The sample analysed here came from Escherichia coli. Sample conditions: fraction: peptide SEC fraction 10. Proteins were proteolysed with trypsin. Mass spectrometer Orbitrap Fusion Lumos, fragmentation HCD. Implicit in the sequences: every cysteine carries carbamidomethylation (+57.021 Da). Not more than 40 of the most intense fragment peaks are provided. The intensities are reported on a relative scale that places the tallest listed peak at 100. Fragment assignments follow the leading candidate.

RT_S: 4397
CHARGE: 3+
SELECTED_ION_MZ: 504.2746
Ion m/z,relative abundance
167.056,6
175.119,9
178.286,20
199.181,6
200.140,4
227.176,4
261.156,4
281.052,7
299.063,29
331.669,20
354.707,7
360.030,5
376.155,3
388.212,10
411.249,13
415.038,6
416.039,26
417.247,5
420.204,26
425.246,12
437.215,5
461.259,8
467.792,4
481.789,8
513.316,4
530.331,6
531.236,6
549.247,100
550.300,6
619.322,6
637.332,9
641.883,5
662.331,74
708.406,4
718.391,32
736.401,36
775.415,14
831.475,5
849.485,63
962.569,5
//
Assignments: y1 +R (175.119); y3 +NM (420.204); y4 +E (549.247); y5 +I (662.331); y5++ (331.669); y6 +L (775.415); y6++ (388.212); b4 (437.215); b5 +L (550.300); b6 +S (637.332); b7 +V (736.401); b8 +L (849.485); b8++ (425.246); b9 +I (962.569); b9++ (481.789); y4-H2O (531.236); b6-H2O (619.322); b7-H2O (718.391); b8-H2O (831.475); a7 (708.406); internal LI-CO (199.181); internal LI (227.176)
Putative peptide: GELHLSVLIENMR (prob. 99%)
Modified residues: none; Molecular formula: C65H111N19O20S; Theoretical neutral mass: 1509.7973 Da; Precursor error: +3.1 ppm; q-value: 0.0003; From protein: Large ribosomal subunit assembly factor BipA (bipA, P0A3B3); Protein's organism: Escherichia coli; Stretches of unproven order: G1-H4, N11-M12